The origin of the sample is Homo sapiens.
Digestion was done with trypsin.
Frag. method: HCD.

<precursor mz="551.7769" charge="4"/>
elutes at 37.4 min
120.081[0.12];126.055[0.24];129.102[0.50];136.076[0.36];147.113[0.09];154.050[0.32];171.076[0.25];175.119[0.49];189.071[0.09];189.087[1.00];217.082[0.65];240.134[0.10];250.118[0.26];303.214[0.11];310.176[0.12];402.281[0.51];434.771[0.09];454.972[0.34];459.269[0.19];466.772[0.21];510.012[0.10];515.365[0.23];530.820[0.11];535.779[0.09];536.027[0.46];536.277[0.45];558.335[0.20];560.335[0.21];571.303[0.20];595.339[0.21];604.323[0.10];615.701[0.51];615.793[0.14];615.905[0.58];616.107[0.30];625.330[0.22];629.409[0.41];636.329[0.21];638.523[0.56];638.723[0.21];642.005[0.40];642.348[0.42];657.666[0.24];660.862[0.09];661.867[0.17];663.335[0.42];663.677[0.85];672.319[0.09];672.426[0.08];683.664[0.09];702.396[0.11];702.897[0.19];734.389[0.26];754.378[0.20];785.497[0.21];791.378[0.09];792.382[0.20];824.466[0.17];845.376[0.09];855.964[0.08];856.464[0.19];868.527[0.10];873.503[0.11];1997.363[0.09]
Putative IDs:
#1 SENYDKFMEKM[Oxidation]GVNIVKR (prob. 99%)
PTMs: oxidation on M11; Monoisotopic mass: 2203.0766 Da; Mass error: +0.9 ppm; Protein match: Fatty acid-binding protein, intestinal (FABP2, P12104); Organism: Homo sapiens; Observed mass: 2203.078 Da; Order taken from the database: S1-E2, D5-K6, G12-V13
Fragment annotation: 175.119 = y1 | 303.214 = y2 | 402.281 = y3 | 515.365 = y4 | 629.409 = y5 | 785.497 = y7 | 466.772 = y8^2+ | 530.820 = y9^2+ | 595.339 = y10^2+ | 660.862 = y11^2+ | 734.389 = y12^2+ | 855.964 = y14^2+ | 625.330 = y15^3+ | 663.335 = y16^3+ | 217.082 = b2 | 845.376 = b14^2+ | 434.771 = y8-CH4SO^2+ | 702.396 = y12-CH4SO^2+ | 189.087 = a2 | 535.779 = precursor-CH4SO^4+ | 120.081 = imm(F) | 136.076 = imm(Y)